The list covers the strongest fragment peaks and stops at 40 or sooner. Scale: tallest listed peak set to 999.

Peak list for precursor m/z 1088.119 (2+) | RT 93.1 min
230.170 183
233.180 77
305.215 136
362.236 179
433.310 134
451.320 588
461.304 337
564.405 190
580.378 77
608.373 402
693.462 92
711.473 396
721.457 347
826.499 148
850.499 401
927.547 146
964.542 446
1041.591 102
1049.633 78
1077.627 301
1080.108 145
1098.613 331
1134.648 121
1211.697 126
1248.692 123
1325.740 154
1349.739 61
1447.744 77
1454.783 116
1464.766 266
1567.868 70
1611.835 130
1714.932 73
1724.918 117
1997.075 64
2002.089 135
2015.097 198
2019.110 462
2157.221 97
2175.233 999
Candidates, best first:
* [+304.2071]-GVFLENLGNTDFIK[+304.2071] - high
Bonds covered: 13 of 13 | Protein's organism: Rattus norvegicus | Neutral mass: 2174.223 Da | Order taken from the database: none
Fragment annotation: 305.215 intact tag, 362.236 b1, 433.310 a2, 451.320 y1, 461.304 b2, 564.405 y2, 580.378 a3, 608.373 b3, 693.462 y3-H2O, 711.473 y3, 721.457 b4, 826.499 y4, 850.499 b5, 927.547 y5, 964.542 b6, 1041.591 y6, 1049.633 a7, 1077.627 b7, 1098.613 y7, 1134.648 b8, 1211.697 y8, 1248.692 b9, 1325.740 y9, 1349.739 b10, 1447.744 b11-NH3, 1454.783 y10, 1464.766 b11, 1567.868 y11, 1611.835 b12, 1714.932 y12, 1724.918 b13, 2175.233 prec

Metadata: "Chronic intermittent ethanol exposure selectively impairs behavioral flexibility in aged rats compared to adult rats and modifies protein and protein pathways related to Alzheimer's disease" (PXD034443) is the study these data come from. Organism: Rattus norvegicus. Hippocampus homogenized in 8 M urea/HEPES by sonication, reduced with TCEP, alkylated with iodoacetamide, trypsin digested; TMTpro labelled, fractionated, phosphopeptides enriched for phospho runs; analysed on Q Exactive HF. Recorded for this sample: material: hippocampus; time: young adult (8 weeks old at start); tmt mix: ethanol gavage and water gavage rats; fraction: 10. The proteins were cleaved with trypsin. Which instrument? Q Exactive HF.